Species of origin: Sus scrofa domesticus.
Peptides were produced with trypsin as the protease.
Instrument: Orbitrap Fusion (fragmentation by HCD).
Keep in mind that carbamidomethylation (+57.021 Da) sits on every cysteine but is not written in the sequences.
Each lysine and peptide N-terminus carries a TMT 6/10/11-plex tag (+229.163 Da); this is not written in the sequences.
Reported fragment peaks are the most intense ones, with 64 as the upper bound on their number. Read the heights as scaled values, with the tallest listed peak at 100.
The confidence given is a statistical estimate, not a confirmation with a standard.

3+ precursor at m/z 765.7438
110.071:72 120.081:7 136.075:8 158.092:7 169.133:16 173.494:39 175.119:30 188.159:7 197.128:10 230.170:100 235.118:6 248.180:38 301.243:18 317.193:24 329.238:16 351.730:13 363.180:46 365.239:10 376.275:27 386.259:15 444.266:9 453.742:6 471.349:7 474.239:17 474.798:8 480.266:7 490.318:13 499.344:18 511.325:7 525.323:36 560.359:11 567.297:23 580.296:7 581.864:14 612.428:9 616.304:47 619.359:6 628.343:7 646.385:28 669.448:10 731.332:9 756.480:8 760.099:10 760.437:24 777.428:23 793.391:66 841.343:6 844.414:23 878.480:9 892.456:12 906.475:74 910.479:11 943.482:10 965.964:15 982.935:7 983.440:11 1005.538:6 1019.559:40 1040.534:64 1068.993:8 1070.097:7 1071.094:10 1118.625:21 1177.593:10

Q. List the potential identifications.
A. SYSPELIVHPVLDSPDAAR
Conf.: secure

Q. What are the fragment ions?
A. imm(H) 110.071, imm(Y) 136.075, y1-NH3 158.092, internal-PV-CO 169.133, y1 175.119, internal-PV 197.128, whole tag 230.170, internal-HP 235.118, y3 317.193, b2 480.266, b3 567.297, y11-H2O++ 580.296, y6 616.304, b9++ 628.343, y7 731.332, b5 793.391, y8 844.414, a6 878.480, b6 906.475, y9 943.482, b7 1019.559, y10 1040.534, b8 1118.625, y11 1177.593

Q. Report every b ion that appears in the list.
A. b2, b3, b5, b6, b7, b8 and b9.

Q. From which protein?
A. ATP-dependent (S)-NAD(P)H-hydrate dehydratase (NAXD, A0A5G2QRH4), residues 100 to 118 (shared; other genes: 1).